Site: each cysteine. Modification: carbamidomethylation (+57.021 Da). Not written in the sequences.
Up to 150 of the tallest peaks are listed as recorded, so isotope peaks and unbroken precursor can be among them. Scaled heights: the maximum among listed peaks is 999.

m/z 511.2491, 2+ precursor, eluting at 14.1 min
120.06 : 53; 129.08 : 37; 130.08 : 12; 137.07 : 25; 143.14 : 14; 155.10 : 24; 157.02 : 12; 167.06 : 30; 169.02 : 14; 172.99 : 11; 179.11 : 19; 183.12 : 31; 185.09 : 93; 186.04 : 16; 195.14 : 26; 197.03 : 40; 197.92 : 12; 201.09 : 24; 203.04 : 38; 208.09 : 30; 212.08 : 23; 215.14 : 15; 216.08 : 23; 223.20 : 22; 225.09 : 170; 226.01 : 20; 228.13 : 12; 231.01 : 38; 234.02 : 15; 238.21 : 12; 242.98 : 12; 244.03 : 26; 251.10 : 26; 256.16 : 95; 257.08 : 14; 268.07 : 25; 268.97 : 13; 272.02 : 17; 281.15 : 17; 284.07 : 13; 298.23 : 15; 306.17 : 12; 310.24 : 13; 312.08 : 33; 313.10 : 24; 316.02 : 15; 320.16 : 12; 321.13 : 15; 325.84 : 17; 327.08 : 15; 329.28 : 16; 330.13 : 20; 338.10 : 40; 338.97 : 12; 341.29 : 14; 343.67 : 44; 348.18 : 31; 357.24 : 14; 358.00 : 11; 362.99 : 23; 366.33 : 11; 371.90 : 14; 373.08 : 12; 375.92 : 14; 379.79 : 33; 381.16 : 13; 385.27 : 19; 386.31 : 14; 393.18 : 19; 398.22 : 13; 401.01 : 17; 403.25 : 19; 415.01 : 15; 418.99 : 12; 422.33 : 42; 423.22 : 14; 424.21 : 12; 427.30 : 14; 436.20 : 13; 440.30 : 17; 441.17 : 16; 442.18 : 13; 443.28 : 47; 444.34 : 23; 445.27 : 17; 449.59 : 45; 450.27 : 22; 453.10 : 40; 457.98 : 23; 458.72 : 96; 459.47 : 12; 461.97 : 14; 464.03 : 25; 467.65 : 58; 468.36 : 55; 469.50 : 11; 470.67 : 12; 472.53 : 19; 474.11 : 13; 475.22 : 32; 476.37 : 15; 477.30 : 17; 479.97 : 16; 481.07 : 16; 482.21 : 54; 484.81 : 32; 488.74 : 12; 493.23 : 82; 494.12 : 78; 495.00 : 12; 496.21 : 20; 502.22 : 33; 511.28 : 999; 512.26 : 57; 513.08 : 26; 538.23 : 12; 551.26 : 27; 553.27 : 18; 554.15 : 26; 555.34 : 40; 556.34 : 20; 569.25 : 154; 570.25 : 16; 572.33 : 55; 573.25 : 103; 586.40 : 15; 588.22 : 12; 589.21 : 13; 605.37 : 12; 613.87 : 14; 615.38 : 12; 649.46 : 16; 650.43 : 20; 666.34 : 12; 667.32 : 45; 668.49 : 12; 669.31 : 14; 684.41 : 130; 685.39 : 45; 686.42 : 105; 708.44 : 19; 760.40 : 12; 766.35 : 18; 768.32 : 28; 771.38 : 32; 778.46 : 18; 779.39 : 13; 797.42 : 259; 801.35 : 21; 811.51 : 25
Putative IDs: {"SHLDSPEAR(+10.01)": "99%"}
PTMs: a heavy SILAC label on R9
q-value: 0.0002
Source protein: RNA-binding protein 42 (RBM42, Q9BTD8)
Residues: 131-139
Organism: Homo sapiens
Interpreted peaks:
ion	m/z
y7+	797.42
b2+	225.09
y5+	569.25
y6+	684.41
y2+	256.16
y1+	185.09
y4+	482.21
y6+ 13C	685.39
y6-NH3+	667.32
b3+	338.10
b4+	453.10
a2+	197.03
parent-H2O++	502.22
y1-H2O+	167.06
y5-H2O+	551.26
y3+	385.27
b7+	766.35
y5+ 13C	570.25
y6-NH3+ 13C	668.49
b3-H2O+	320.16

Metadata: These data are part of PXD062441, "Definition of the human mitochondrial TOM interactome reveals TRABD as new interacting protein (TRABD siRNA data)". Organism of origin: Homo sapiens. Recorded for this sample: strain: HEK293 Flp-In T-REx; material: whole cell lysate; medium: SILAC DMEM high glucose with 10% dialyzed FBS; time: 72 h after siRNA transfection; silac mix: TRABD siRNA versus non-targeting siRNA. Digested with trypsin. These are HCD spectra acquired on Orbitrap Ascend. Expect fragment mass errors of up to 0.5 m/z.